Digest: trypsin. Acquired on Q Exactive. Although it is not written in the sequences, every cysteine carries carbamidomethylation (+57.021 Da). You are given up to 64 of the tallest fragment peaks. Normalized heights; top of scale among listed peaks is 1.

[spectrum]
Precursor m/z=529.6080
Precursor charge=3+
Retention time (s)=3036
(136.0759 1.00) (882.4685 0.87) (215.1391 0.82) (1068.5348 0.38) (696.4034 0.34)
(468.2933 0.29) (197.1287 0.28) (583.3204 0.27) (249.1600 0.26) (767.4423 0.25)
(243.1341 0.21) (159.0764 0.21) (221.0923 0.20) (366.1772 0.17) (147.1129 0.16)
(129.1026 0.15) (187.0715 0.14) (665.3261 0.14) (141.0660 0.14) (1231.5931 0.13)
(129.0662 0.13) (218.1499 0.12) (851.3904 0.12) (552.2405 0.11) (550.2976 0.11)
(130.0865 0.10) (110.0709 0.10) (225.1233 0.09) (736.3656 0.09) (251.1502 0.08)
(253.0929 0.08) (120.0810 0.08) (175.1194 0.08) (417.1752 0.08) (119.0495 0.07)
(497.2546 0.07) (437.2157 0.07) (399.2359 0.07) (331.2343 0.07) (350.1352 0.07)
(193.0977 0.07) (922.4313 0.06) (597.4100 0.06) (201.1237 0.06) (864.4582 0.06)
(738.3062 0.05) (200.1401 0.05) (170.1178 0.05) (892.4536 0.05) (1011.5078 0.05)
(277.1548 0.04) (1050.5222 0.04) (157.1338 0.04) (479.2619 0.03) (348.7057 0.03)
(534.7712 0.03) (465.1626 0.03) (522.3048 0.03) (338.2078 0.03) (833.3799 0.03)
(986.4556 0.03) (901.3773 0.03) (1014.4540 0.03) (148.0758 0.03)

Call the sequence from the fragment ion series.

Precursor m/z = 529.6080, charge = 3+, neutral mass = 1585.802 Da.

From a start of water plus a proton (19.018), the y ions read from the C-terminal end:
y1 147.1129: +128.0951 = K
y2 218.1499: +71.0370 = A
y3 331.2343: +113.0844 = L/I
y4 468.2933: +137.0590 = H
y5 583.3204: +115.0271 = D
y6 696.4034: +113.0830 = L/I
y7 767.4423: +71.0389 = A
y8 882.4685: +115.0262 = maybe D
y9 1011.5078: +129.0393 = E
y10 1068.5348: +57.0270 = G
y11 1231.5931: +163.0583 = Y
Final y -> MH+: 355.22 = a gap (residues unknown)

What the steps support is <355.22>YGE<115.0262>ALDHLAK; they leave the rest open. Read L as L or I.

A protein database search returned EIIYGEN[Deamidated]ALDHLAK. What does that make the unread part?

355.22 Da is EII, whose residues add up to 355.211.
115.0262 Da is N[Deamidated], whose residues add up to 115.027.
The peptide's calculated mass is 1585.799 Da.

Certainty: 99%
Peak annotations: immonium H at 110.07 | y1-18 at 129.10 | y1-17 at 130.09 | immonium Y at 136.08 | y1 at 147.11 | internal GE-28 at 159.08 | internal GE at 187.07 | internal YG-28 at 193.10 | y2-18 at 200.14 | y2-17 at 201.12 | a2 at 215.14 | y2 at 218.15 | internal YG at 221.09 | b2-18 at 225.12 | b2 at 243.13 | internal IY-28 at 249.16 | internal HL at 251.15 | internal DH at 253.09 | internal IY at 277.15 | y3 at 331.23 | b3-18 at 338.21 | y6^2+ at 348.71 | internal YGE at 350.14 | internal LDH at 366.18 | internal ALDH at 437.22 | internal YGEN[Deamidated] at 465.16 | y4 at 468.29 | internal LDHL at 479.26 | y9-18^2+ at 497.25 | y10^2+ at 534.77 | y5 at 583.32 | y6 at 696.40 | y7 at 767.44 | y8-18 at 864.46 | y8 at 882.47 | y9 at 1011.51 | y10-18 at 1050.52 | y10 at 1068.53 | y11 at 1231.59